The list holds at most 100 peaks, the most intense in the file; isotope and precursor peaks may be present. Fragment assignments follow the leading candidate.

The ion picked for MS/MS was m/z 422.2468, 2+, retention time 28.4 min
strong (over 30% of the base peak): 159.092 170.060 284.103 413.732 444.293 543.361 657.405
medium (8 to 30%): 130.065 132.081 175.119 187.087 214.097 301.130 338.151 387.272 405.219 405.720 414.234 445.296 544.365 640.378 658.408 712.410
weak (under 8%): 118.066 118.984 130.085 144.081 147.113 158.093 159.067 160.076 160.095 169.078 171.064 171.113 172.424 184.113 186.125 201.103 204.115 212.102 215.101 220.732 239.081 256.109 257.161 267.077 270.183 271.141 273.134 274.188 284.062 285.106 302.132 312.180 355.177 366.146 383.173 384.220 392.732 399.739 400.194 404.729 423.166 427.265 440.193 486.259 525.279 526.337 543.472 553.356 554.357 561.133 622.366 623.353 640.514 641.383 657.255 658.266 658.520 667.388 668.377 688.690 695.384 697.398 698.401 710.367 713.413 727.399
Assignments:
175.119	y1+
274.188	y2+
387.272	y3+
444.293	y4+
543.361	y5+
657.405	y6+
301.130	b2+
400.194	b3+
158.093	y1-NH3+
257.161	y2-NH3+
427.265	y4-NH3+
526.337	y5-NH3+
640.378	y6-NH3+
284.103	b2-NH3+
383.173	b3-NH3+
440.193	b4-NH3+
273.134	a2+
413.732	parent-NH3++
171.113	int. GL
270.183	int. VGL
271.141	int. NVG
159.092	imm W
160.095	imm W iso1
285.106	b2-NH3+ iso1
302.132	b2+ iso1
414.234	parent-NH3++ iso1
445.296	y4+ iso1
544.365	y5+ iso1
641.383	y6-NH3+ iso1
658.408	y6+ iso1
Top candidate: WNVGLVR (near certain)
Matched intensity: 70%
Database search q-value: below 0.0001
From protein: RagB/SusD domain-containing protein (Celly_0664, F0RB97)
Location: 457-463
Taxon: Cellulophaga lytica
Measured neutral mass: 842.479 Da
Order not shown by the fragments: none

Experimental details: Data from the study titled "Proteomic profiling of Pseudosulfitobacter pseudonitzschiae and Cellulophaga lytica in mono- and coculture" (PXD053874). Species in the dataset: Cellulophaga lytica and Pseudosulfitobacter pseudonitzschiae. Conditions of this sample: material: cells from agar colonies; medium: RMAR agar (1.2% agar). The proteins were cleaved with trypsin. Fragmentation by HCD; spectra measured on Orbitrap Exploris 480.